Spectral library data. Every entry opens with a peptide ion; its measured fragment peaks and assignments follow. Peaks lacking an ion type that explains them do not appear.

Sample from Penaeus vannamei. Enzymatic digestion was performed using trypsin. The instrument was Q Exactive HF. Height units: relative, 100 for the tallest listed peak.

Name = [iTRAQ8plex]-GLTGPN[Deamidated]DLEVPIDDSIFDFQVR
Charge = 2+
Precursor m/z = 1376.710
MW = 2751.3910
# Product m/z|height|annotation
175.1189|31|y1
362.2291|65|b1
447.3194|35|a2
475.3136|58|b2
549.3140|100|y4
558.3525|21|b3-H2O
576.3613|35|b3
633.3835|24|b4
811.4107|12|y6
845.4648|33|b6
960.4905|48|b7
1011.5296|61|y8
1073.5811|13|b8
1126.5541|39|y9
1202.6171|45|b9
1301.6844|40|b10
1451.7174|69|y12
1550.7816|15|y13
1792.9209|19|y15
1907.9434|11|y16
$$$$
Posterior probability: 98%

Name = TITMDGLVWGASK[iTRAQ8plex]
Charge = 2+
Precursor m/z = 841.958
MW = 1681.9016
# Product m/z|height|annotation
159.0911|7|imm. W
187.1437|54|a2
205.1000|9|internal TM-CO
215.1388|36|b2
233.0956|11|internal TM
298.1756|20|b3-H2O
304.0950|7|internal MDG
305.2101|12|tag ion
316.1862|27|b3
348.1211|20|internal TMD
405.1429|7|internal TMDG
451.3155|33|y1
538.3472|38|y2
601.2605|21|b6-H2O
609.3848|21|y3
666.4062|79|y4
714.3541|10|b7-H2O
852.4849|100|y5
951.5537|39|y6
1121.6688|8|y8
1236.6866|7|y9
$$$$
Posterior probability: 99%